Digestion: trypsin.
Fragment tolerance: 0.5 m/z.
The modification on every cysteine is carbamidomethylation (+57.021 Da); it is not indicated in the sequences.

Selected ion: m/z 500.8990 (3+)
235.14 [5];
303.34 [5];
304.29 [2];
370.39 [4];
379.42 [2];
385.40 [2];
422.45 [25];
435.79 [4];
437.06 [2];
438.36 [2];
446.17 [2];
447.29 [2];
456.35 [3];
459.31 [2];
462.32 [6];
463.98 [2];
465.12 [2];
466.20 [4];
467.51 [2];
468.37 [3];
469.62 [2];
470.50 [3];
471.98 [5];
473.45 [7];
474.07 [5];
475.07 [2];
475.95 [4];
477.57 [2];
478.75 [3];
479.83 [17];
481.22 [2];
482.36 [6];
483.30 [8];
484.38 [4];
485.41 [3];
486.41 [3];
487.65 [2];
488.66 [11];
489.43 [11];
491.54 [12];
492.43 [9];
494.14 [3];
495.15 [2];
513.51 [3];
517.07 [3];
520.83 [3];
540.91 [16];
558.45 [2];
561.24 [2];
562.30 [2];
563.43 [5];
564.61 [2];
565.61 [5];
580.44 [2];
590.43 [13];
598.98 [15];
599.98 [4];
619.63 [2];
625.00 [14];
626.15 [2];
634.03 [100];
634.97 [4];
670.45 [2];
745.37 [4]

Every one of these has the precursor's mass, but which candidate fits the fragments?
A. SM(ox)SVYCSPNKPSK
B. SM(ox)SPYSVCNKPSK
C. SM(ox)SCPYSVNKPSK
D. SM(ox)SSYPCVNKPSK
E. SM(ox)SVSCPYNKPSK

Best fit: A

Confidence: 0.98
Assignments: b_2 (235.14), y_9²⁺ (540.91), y_10²⁺ (590.43), y_11²⁺ (634.03), y_6 (670.45)